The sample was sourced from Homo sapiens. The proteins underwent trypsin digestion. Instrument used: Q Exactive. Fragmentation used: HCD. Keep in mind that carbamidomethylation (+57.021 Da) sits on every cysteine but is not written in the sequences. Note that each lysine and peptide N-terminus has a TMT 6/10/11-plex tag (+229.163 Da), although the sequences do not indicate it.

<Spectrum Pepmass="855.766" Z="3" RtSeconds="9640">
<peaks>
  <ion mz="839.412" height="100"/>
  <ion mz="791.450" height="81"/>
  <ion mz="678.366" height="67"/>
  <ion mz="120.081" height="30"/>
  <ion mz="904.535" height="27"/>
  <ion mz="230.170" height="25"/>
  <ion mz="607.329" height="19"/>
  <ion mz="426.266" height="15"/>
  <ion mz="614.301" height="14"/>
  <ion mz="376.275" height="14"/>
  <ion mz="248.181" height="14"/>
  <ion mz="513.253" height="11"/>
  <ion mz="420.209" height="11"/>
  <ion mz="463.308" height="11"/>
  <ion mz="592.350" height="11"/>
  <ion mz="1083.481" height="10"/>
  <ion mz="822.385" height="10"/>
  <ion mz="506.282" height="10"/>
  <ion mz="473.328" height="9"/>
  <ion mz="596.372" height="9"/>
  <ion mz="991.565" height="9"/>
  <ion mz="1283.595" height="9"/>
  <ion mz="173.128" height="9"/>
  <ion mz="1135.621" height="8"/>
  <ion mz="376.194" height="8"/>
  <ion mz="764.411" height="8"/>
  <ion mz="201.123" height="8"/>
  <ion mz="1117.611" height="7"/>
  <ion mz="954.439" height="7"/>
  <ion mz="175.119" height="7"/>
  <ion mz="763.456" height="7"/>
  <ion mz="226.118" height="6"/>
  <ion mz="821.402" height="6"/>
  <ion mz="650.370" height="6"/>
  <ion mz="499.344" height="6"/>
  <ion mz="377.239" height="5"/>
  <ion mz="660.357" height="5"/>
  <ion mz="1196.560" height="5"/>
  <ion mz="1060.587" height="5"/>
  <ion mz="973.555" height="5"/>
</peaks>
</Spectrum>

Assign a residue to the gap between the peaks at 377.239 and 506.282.
Observed 129.043, residue mass 129.043, matched to glutamate (E).

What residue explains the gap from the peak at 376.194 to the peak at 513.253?
The peaks are 137.059 apart, matching histidine (H) with residue mass 137.059.

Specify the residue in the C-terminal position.
The residue is arginine (R).

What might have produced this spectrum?
FETALLSSGFSLEDPQTHSNR [0.99]

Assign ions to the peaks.
175.119 = y1 +R; 376.194 = y3 +SN; 513.253 = y4 +H; 614.301 = y5 +T; 839.412 = y7 +PQ; 420.209 = y7 2+; 954.439 = y8 +D; 1083.481 = y9 +E; 1196.560 = y10 +L; 1283.595 = y11 +S; 377.239 = b1 +F; 506.282 = b2 +E; 607.329 = b3 +T; 678.366 = b4 +A; 791.450 = b5 +L; 904.535 = b6 +L; 991.565 = b7 +S; 1135.621 = b9 +SG; 821.402 = y7-H2O; 822.385 = y7-NH3; 660.357 = b4-H2O; 973.555 = b7-H2O; 1060.587 = b8-H2O; 1117.611 = b9-H2O; 650.370 = a4; 763.456 = a5; 173.128 = int(LS-CO); 201.123 = int(LS); 226.118 = int(PQ); 120.081 = imm(F); 230.170 = whole tag

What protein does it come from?
Heat shock protein HSP 90-beta (HSP90AB1, P08238), residues 659 to 679.

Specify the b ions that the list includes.
b1, b2, b3, b4, b5, b6, b7 and b9.

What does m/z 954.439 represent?
The ion at m/z 954.439 is y8, corresponding to the last 8 residues (DPQTHSNR), charge 1+.